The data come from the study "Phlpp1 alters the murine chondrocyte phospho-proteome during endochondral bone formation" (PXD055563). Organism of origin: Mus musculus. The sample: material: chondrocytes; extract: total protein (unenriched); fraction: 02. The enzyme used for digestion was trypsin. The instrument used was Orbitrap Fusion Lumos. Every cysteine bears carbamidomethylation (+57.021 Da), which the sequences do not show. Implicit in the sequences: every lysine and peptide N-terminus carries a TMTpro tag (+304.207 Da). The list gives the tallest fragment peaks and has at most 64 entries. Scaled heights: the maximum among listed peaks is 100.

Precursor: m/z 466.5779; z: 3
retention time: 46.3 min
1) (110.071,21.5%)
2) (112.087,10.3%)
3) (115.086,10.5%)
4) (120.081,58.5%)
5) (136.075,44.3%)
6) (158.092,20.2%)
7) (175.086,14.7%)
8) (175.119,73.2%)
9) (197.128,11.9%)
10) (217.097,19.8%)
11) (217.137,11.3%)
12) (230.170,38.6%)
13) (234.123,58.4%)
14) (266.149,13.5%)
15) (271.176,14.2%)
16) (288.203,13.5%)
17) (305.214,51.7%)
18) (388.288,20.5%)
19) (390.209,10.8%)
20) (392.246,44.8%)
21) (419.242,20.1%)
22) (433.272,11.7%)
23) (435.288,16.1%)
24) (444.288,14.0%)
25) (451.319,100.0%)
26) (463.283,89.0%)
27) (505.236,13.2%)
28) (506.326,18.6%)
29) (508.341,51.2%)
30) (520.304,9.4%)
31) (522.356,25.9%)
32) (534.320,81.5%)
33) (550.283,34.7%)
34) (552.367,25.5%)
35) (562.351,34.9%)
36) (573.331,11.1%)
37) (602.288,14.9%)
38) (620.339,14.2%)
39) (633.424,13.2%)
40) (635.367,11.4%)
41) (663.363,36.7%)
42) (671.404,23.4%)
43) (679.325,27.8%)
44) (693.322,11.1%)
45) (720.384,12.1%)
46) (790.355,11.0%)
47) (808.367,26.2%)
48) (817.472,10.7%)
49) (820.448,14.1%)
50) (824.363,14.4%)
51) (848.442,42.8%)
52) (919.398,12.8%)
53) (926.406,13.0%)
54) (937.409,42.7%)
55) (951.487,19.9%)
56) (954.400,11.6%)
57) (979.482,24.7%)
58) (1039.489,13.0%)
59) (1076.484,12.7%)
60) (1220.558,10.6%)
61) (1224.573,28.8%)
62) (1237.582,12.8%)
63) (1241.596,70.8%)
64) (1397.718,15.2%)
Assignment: REEEMMIR - 99%
Molecular formula: C51[13C]7H101N15[15N]2O18S2; Calculated monoisotopic mass: 1396.7127 Da; Matched intensity: 29%; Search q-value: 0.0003; Taxon: Mus musculus; Order not shown by the fragments: none
Identified fragments:
- y1+, 175.12
- y2+, 288.20
- y3+, 419.24
- y4+, 550.28
- y5+, 679.33
- y6+, 808.37
- y7+, 937.41
- b4+, 848.44
- b5+, 979.48
- y1-NH3+, 158.09
- y2-NH3+, 271.18
- y6-H2O+, 790.36
- y7-H2O+, 919.40
- b2-NH3+, 573.33
- a4+, 820.45
- a5+, 951.49
- parent+, 1397.72
- immonium R-NH3, 112.09
- cleaved tag, 305.21